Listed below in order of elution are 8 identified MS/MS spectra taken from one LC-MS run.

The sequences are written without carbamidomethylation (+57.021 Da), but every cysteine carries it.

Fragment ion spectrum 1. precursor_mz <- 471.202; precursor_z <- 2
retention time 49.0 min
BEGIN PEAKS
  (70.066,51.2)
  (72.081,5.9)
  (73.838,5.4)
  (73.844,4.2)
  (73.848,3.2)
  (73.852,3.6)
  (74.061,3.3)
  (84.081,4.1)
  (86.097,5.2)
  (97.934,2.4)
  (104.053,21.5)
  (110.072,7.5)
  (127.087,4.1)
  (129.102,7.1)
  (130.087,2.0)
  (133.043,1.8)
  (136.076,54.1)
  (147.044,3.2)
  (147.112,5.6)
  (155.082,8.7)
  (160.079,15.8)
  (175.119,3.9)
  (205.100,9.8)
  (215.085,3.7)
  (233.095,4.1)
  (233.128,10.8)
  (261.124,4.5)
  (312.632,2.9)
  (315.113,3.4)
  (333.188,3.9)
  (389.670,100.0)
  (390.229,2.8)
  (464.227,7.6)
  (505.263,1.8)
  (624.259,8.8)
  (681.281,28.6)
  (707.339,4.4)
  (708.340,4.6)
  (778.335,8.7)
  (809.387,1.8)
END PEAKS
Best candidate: YPGCMTGR [secure]
Molecular formula: C38H60N12O12S2
Share of listed intensity explained: 79%
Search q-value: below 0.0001
Protein's organism: Nematostella vectensis
What each peak is:
m/z 70.066: Imm-P
m/z 74.061: Imm-T
m/z 104.053: Imm-M
m/z 127.087: PG-28 internal
m/z 133.043: Imm-C(cam)
m/z 136.076: Imm-Y
m/z 155.082: PG internal
m/z 175.119: y1
m/z 205.100: MT-28 internal
m/z 215.085: MT-18 internal
m/z 233.095: MT internal
m/z 233.128: a2
m/z 261.124: b2
m/z 312.632: y5^2
m/z 315.113: PGC internal
m/z 333.188: y3
m/z 389.670: y7^2
m/z 464.227: y4
m/z 624.259: y5
m/z 681.281: y6
m/z 778.335: y7

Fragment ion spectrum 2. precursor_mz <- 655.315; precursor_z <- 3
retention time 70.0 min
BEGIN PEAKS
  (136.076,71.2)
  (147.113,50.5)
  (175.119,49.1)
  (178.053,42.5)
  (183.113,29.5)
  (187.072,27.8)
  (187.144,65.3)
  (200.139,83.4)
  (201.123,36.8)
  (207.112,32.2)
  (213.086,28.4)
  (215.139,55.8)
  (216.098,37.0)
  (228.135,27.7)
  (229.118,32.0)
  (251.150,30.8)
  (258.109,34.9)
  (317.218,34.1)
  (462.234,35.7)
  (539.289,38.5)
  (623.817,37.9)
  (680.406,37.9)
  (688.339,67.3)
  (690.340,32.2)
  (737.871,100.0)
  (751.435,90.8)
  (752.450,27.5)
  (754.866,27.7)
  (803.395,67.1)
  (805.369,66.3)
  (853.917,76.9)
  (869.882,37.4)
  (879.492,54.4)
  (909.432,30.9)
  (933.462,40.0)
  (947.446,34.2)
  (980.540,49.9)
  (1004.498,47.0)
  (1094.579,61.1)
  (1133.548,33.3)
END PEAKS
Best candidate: AGETMVELEAKDEVASER [secure]
Molecular formula: C80H134N22O33S
Share of listed intensity explained: 39%
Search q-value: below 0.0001
Protein's organism: Nematostella vectensis
What each peak is:
m/z 175.119: y1
m/z 258.109: b3
m/z 462.234: y4
m/z 623.817: y11^2
m/z 688.339: y12^2
m/z 690.340: y6
m/z 737.871: y13^2
m/z 803.395: y14^2
m/z 805.369: y7
m/z 853.917: y15^2
m/z 909.432: y16-18^2
m/z 933.462: y8
m/z 1004.498: y9
m/z 1133.548: y10

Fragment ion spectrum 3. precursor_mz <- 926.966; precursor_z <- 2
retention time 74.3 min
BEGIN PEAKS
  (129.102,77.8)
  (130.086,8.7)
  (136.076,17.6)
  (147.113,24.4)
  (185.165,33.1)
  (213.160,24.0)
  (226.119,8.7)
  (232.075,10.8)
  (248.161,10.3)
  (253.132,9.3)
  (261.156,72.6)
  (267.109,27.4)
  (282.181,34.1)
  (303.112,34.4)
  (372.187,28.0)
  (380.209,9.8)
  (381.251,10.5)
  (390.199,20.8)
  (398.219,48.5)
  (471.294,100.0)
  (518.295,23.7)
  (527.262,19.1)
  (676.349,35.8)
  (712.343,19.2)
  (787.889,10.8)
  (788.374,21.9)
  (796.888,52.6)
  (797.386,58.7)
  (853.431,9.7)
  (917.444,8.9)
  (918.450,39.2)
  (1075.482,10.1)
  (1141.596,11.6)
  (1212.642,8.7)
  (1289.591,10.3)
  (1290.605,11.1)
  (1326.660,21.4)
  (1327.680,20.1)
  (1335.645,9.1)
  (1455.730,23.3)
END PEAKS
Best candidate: FLHENASFEFLKENK [secure]
Molecular formula: C86H125N21O25
Share of listed intensity explained: 63%
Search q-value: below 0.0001
Protein's organism: Nematostella vectensis
What each peak is:
m/z 129.102: y1-18
m/z 130.086: y1-17
m/z 147.113: y1
m/z 261.156: b2
m/z 267.109: HE internal
m/z 372.187: y3-18
m/z 380.209: b3-18
m/z 390.199: y3
m/z 398.219: b3
m/z 518.295: y4
m/z 527.262: b4
m/z 712.343: b6
m/z 787.889: b13-18^2
m/z 788.374: b13-17^2
m/z 796.888: b13^2
m/z 797.386: b13^2 iso1
m/z 853.431: y14^2
m/z 918.450: prec-17^2
m/z 1075.482: b9
m/z 1141.596: y9
m/z 1212.642: y10
m/z 1326.660: y11
m/z 1335.645: b11
m/z 1455.730: y12

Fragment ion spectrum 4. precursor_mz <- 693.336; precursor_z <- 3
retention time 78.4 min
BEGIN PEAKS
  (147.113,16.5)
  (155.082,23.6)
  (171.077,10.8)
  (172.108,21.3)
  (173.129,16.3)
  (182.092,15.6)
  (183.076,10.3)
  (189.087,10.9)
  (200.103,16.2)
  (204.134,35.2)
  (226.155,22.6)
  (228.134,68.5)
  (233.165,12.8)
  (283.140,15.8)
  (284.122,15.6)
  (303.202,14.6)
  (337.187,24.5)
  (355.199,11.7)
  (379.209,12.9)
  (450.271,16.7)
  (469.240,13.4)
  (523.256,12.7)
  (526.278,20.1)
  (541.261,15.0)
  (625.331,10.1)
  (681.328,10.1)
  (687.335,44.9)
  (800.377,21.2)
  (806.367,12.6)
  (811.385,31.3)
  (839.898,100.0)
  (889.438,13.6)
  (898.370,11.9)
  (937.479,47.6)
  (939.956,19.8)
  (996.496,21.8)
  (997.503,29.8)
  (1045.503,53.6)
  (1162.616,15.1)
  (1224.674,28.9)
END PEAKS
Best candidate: QATVGPCDSPKPGAFDFVGK [secure]
Molecular formula: C92H140N24O29S
Share of listed intensity explained: 60%
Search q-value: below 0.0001
Protein's organism: Nematostella vectensis
What each peak is:
m/z 147.113: y1
m/z 155.082: GP internal
m/z 172.108: a2
m/z 182.092: b2-18
m/z 183.076: b2-17
m/z 200.103: b2
m/z 204.134: y2
m/z 226.155: PK internal
m/z 283.140: b3-18
m/z 284.122: b3-17
m/z 303.202: y3
m/z 355.199: TVGP internal
m/z 450.271: y4
m/z 469.240: y9^2
m/z 625.331: y12^2
m/z 687.335: prec-18^3
m/z 806.367: b16-17^2
m/z 811.385: y15^2
m/z 839.898: y16^2
m/z 889.438: y17^2
m/z 898.370: b9-18
m/z 937.479: y9
m/z 939.956: y18^2
m/z 1162.616: y11

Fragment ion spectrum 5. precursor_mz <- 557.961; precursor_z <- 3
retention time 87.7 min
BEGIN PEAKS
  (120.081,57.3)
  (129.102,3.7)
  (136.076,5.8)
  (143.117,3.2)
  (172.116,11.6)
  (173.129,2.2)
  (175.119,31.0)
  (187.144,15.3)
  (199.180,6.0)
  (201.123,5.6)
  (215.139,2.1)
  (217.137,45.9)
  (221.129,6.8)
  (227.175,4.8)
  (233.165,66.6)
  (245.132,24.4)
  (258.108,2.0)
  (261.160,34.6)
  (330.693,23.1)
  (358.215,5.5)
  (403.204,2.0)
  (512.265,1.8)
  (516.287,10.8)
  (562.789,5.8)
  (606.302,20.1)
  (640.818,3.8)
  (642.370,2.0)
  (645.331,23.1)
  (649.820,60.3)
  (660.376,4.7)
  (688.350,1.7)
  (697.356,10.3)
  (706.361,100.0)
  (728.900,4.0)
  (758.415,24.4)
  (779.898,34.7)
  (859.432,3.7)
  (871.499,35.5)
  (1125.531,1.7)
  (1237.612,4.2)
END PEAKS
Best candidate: IFLSSTFTDTRLDR [secure]
Molecular formula: C74H118N20O24
Share of listed intensity explained: 66%
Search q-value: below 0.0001
Protein's organism: Nematostella vectensis
What each peak is:
m/z 120.081: Imm-F
m/z 173.129: LS-28 internal
m/z 175.119: y1
m/z 201.123: LS internal
m/z 233.165: a2
m/z 261.160: b2
m/z 330.693: y5^2
m/z 512.265: y8^2
m/z 562.789: y9^2
m/z 606.302: y10^2
m/z 640.818: y11-18^2
m/z 642.370: y5-18
m/z 649.820: y11^2
m/z 660.376: y5
m/z 697.356: y12-18^2
m/z 706.361: y12^2
m/z 779.898: y13^2
m/z 859.432: y7-17

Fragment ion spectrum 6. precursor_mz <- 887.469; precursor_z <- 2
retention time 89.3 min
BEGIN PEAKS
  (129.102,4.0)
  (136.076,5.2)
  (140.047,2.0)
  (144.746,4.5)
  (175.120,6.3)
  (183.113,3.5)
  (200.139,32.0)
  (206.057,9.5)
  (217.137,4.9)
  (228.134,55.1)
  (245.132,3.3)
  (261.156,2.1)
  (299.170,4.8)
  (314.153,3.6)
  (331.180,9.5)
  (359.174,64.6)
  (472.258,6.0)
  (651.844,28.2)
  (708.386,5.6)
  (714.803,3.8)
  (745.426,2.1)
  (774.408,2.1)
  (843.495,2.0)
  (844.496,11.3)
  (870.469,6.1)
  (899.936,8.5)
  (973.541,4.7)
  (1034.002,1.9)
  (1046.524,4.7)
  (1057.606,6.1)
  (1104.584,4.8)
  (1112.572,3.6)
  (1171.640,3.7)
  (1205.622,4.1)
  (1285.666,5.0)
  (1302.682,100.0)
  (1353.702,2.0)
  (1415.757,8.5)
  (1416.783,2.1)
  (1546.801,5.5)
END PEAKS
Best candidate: NIMIPTMENLNVTKR [secure]
Molecular formula: C75H132N22O23S2
Share of listed intensity explained: 80%
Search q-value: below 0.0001
Protein's organism: Nematostella vectensis
What each peak is:
m/z 175.120: y1
m/z 200.139: a2
m/z 217.137: IM-28 internal
m/z 228.134: b2
m/z 245.132: IM internal
m/z 331.180: a3
m/z 359.174: b3
m/z 472.258: b4
m/z 651.844: y11^2
m/z 708.386: y12^2
m/z 844.496: y7
m/z 973.541: y8
m/z 1104.584: y9
m/z 1205.622: y10
m/z 1285.666: y11-17
m/z 1302.682: y11
m/z 1415.757: y12
m/z 1546.801: y13

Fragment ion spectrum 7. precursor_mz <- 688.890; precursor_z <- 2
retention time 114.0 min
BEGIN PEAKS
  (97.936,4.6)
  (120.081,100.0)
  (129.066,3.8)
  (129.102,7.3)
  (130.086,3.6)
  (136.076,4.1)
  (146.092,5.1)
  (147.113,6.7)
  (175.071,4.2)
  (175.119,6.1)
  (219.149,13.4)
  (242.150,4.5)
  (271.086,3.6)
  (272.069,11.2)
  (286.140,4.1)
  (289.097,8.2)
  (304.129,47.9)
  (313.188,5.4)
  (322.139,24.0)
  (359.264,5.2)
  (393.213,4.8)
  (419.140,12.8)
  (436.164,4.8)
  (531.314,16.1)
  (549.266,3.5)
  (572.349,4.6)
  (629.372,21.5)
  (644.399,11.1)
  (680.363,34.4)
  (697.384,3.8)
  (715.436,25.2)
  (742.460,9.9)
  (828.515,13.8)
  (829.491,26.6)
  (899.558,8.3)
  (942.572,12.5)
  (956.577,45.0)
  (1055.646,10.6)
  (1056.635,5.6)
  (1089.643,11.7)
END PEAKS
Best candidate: SSFVGAIAIGDLVK [secure]
Molecular formula: C63H105N15O19
Share of listed intensity explained: 63%
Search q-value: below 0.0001
What each peak is:
m/z 120.081: Imm-F
m/z 129.066: GA internal
m/z 129.102: y1-18
m/z 130.086: y1-17
m/z 147.113: y1
m/z 175.071: b2
m/z 242.150: GAI internal
m/z 286.140: IGD internal
m/z 304.129: b3-18
m/z 313.188: GAIA internal
m/z 322.139: b3
m/z 359.264: y3
m/z 531.314: y5
m/z 549.266: b6
m/z 644.399: y6
m/z 715.436: y7
m/z 828.515: y8
m/z 899.558: y9
m/z 956.577: y10
m/z 1055.646: y11

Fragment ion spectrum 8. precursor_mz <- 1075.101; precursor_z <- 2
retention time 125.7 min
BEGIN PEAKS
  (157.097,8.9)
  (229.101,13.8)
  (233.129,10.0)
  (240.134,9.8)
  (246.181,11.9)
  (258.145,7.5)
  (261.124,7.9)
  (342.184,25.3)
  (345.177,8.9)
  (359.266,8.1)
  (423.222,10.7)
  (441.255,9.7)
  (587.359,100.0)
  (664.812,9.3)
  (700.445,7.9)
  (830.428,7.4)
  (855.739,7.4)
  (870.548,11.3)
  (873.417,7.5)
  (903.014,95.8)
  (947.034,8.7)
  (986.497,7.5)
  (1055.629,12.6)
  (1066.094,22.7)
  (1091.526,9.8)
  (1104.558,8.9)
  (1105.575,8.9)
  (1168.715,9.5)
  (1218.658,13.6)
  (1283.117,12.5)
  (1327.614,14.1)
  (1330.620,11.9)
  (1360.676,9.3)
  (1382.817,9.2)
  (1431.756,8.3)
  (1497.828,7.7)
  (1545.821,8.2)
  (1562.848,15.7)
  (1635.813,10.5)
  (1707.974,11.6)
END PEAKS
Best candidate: EKSPPIDDVINAGLIPMLVK [secure]
Molecular formula: C97H165N23O29S
Share of listed intensity explained: 71%
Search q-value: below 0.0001
Protein's organism: Nematostella vectensis
What each peak is:
m/z 229.101: PM internal
m/z 240.134: b2-18
m/z 246.181: y2
m/z 258.145: b2
m/z 342.184: IPM internal
m/z 345.177: b3
m/z 359.266: y3
m/z 423.222: PPID internal
m/z 441.255: PMLV internal
m/z 587.359: y5
m/z 700.445: y6
m/z 870.548: y8
m/z 903.014: y17^2
m/z 1055.629: y10
m/z 1066.094: prec-18^2
m/z 1168.715: y11
m/z 1382.817: y13
m/z 1431.756: b14-18
m/z 1497.828: y14
m/z 1545.821: b15-17
m/z 1562.848: b15
m/z 1707.974: y16

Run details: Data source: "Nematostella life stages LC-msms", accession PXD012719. The biological source of the sample is Nematostella vectensis. Proteolytic enzyme: trypsin. Instrument = Q Exactive; fragmentation = HCD.